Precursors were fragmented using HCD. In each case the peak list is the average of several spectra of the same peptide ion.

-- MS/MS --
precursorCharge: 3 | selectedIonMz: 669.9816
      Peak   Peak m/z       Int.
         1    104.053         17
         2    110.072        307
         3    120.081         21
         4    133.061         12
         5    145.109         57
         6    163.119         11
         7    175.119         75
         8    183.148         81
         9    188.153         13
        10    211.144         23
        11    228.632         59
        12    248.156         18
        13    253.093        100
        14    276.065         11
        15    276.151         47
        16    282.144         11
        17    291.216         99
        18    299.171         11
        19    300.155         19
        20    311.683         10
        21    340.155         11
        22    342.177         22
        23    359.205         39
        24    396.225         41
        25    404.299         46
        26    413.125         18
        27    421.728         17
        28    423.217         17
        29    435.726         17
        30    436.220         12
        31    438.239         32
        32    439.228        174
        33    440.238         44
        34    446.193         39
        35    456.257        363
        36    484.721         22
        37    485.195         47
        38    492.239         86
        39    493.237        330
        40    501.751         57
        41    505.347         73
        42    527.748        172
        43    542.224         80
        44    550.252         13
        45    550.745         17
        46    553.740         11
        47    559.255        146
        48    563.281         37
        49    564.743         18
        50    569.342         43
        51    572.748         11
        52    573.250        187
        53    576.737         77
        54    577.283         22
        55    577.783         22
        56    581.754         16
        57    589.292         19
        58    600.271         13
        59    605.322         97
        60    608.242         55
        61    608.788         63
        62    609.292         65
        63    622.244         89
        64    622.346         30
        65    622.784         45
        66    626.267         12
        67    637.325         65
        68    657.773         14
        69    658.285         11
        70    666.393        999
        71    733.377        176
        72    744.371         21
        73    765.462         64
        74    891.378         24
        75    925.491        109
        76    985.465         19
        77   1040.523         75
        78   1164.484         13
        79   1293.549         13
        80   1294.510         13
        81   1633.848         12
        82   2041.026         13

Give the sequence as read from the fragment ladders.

The precursor m/z of 669.9816 at charge 3+ translates to a neutral mass of 2006.923 Da.

From a start of water plus a proton (19.018), the y ions read from the C-terminal end:
y1 175.119: +156.101 = R
y3 359.205: +184.086 = a gap consistent with P + S
y4 456.257: +97.052 = P
y5 569.342: +113.085 = L/I
y6 666.393: +97.051 = P
y7 765.462: +99.069 = V
y? 925.491: +160.029 = a gap consistent with C + G
y? 1040.523: +115.032 = D
Whole peptide (MH+) minus the last y ion: 967.41 = an unassigned stretch

Series: b; read from: N-terminus; start: a proton (1.007):
b1 276.151: +275.144 = M with the terminal +144.10
b2 423.217: +147.066 = F

Given the precursor mass, the b ion at 423.217 and the y ion at 1040.523 break bonds that are 545.20 apart: an unassigned stretch

These steps get as far as [iTRAQ4plex]-MF<545.20>D<160.029>VPLP<184.086>R, leaving the gaps open. L is written for L/I.

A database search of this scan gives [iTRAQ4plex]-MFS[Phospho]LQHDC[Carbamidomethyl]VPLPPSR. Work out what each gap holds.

S[Phospho]LQH accounts for the 545.20 gap (calc. 545.200).
C[Carbamidomethyl] accounts for the 160.029 gap (calc. 160.031).
PS accounts for the 184.086 gap (calc. 184.085).
The whole peptide comes to 2006.923 Da, against 2006.923 measured.

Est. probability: 99%
Explained peaks:
imm M	104.05
imm H	110.07
imm F	120.08
intact tag	145.11
y_1	175.12
int PL-28	183.15
int PL	211.14
y_4(2+)	228.63
a_1	248.16
int HD	253.09
int DC[Carbamidomethyl]	276.07
b_1	276.15
int PPS	282.14
y_3-17	342.18
y_3	359.21
int HDC[Carbamidomethyl]	413.13
b_2	423.22
b_6-98(2+)	435.73
b_6-98(2+) M+1	436.22
y_4-18	438.24
y_4-17	439.23
y_4-17 M+1	440.24
y_4	456.26
b_6(2+)	484.72
b_3-98	492.24
b_7-98(2+)	493.24
b_7(2+)	542.22
y_5	569.34
b_8-98(2+)	573.25
y_10(2+)	589.29
b_4-98	605.32
b_8(2+)	622.24
b_9-98(2+)	622.78
parent-98(3+)	637.33
y_6	666.39
b_5-98	733.38
y_13-98(2+)	744.37
y_7	765.46
y_8	925.49
b_7-98	985.47
y_9	1040.52